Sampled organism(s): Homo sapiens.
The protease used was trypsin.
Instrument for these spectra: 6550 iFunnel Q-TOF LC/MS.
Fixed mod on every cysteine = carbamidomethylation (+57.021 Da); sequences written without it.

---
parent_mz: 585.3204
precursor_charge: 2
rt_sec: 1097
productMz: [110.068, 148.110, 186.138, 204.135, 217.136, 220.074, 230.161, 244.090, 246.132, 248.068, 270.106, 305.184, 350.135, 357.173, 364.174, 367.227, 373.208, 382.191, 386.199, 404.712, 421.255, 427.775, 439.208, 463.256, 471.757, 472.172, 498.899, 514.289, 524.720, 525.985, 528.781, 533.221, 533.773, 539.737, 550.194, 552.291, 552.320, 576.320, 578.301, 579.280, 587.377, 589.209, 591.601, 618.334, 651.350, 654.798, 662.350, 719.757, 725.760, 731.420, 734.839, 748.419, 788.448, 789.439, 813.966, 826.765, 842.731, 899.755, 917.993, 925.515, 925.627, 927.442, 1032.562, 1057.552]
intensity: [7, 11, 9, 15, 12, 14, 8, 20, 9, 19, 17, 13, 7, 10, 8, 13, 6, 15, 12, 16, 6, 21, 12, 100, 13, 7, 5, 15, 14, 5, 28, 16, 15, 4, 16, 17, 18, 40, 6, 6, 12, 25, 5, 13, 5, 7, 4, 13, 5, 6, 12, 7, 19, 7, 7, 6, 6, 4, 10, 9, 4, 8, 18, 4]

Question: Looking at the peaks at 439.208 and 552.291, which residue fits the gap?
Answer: The gap amounts to 113.083; the matching residue is leucine or isoleucine (L/I) at residue mass 113.084.

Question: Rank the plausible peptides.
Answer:
1. LMHGILTEQK | 0.99

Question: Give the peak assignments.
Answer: 110.068 immonium H | 217.136 a2 | 364.174 b3-H2O | 382.191 b3 | 386.199 y3-H2O | 421.255 internal HGIL | 439.208 b4 | 463.256 y8++ | 528.781 y9++ | 552.291 b5 | 576.320 parent-H2O++ | 618.334 y5 | 731.420 y6 | 748.419 b7-H2O | 788.448 y7 | 925.515 y8

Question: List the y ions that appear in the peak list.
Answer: y5, y6, y7, y8 and y9.

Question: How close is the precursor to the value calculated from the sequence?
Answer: Theoretical m/z = 585.3210, thus error = -1.0 ppm.

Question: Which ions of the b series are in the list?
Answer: b3, b4 and b5.